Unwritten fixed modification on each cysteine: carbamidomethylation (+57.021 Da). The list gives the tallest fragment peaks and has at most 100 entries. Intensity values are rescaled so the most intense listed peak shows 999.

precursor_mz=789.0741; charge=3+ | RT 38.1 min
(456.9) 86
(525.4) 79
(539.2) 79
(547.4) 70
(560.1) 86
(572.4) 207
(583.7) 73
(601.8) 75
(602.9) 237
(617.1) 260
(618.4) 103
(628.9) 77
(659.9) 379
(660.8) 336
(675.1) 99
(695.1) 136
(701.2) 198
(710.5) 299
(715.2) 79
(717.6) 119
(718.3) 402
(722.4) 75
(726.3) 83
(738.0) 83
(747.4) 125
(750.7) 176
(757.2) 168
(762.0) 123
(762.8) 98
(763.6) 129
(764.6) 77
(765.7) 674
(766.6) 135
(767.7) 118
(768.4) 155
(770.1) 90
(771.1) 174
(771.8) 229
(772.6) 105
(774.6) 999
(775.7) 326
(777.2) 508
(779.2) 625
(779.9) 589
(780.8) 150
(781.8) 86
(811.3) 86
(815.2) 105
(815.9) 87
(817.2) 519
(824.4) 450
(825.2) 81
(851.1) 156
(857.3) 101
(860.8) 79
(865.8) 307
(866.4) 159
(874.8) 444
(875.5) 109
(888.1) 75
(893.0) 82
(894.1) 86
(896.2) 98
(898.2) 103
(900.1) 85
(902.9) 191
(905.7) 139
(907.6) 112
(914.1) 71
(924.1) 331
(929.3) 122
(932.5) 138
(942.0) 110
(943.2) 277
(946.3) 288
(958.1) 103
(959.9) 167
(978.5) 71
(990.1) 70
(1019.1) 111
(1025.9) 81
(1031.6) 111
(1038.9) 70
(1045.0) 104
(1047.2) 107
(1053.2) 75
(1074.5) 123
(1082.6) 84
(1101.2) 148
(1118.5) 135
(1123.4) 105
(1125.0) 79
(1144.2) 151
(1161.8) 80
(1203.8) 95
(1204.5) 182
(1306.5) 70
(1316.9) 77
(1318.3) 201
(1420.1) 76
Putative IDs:
1) SVAKIQDDSFLNTEVTPEMLK: very likely
PTMs: none; Calculated monoisotopic mass: 2364.1883 Da; Intensity explained: 36%; Taxon: Trichococcus patagoniensis; Precursor neutral mass: 2364.200 Da; Order not shown by the fragments: S1-D8, S9-L11, P17-K21
Peak labels: 774.6 b14++, 765.7 b14-H2O++, 817.2 y7, 824.4 b15++, 874.8 b16++, 718.3 y6, 659.9 b12++, 865.8 b16-H2O++, 710.5 b13++, 946.3 y8, 617.1 y5, 602.9 b11++, 701.2 y6-NH3 or b13-H2O++, 1204.5 b11, 929.3 y8-NH3, 1047.2 y9, 857.3 b8, 860.8 y15-H2O++, 628.9 y11-H2O++

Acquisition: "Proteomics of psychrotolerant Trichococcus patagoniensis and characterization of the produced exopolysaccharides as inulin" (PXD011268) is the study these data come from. The sample derives from Trichococcus patagoniensis. Sample details: strain: DSM 18806T; material: cells; treatment: growth at 0 °C; extract: French press lysate, in-gel tryptic digest; fraction: gel slice c. Digestion enzyme: trypsin. Instrument: LTQ Orbitrap, CID. MS2 resolution: low (0.5 m/z tolerance).